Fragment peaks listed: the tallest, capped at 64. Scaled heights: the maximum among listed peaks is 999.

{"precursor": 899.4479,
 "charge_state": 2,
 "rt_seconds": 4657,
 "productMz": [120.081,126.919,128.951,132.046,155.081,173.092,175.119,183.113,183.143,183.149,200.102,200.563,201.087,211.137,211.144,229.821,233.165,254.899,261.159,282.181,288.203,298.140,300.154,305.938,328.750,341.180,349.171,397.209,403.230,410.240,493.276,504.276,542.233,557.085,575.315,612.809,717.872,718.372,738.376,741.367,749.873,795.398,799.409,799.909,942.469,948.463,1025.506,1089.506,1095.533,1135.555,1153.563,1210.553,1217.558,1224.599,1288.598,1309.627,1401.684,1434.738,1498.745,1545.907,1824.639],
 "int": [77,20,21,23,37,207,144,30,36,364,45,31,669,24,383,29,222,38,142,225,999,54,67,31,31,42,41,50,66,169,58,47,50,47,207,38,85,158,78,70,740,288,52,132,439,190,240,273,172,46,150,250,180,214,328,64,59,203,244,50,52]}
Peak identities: 120.081 [imm. F], 173.092 [a2], 175.119 [y1], 183.149 [PL-CO internal], 200.102 [AQ internal], 201.087 [b2], 211.144 [PL internal], 282.181 [PLA internal], 288.203 [y2], 300.154 [b3], 397.209 [b4], 403.230 [y3], 410.240 [PLAQ internal], 504.276 [y4], 575.315 [y5], 717.872 [y13-CH4SO++], 738.376 [y6], 749.873 [y13++], 795.398 [y7], 799.409 [y14++], 942.469 [y8], 1025.506 [y9-CH4SO], 1089.506 [y9], 1153.563 [y10-CH4SO], 1217.558 [y10], 1224.599 [y11-CH4SO], 1288.598 [y11], 1401.684 [y12], 1434.738 [y13-CH4SO], 1498.745 [y13]
Best candidate: AEVPLAQM(ox)FGYATDLR, probability 99%
Molecular formula: C80H124N20O25S | Monoisotopic mass: 1796.8767 Da | Error: +2.5 ppm | Protein: Elongation factor G (fusA, A0A2K8UDK0) | Protein positions: 652-667 | Species: Candidatus Thiodictyon | Neutral mass: 1796.881 Da

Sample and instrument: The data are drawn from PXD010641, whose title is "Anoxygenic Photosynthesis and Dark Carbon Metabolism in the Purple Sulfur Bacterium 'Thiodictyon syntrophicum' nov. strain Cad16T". Sample origin: Candidatus Thiodictyon syntrophicum str. Cad16. Cell pellets lysed in sodium deoxycholate, sonicated, digested with iST kit; nanoLC C18 column, Q Exactive DDA, label-free quantification with MaxQuant. Sample details: strain: Cad16T; genome: GCA_002813775.1; material: cells from in situ dialysis bag culture; medium: autotrophic Pfennig's medium II; setting: Lake Cadagno chemocline, in situ. Digest: trypsin. Measured on Q Exactive (HCD).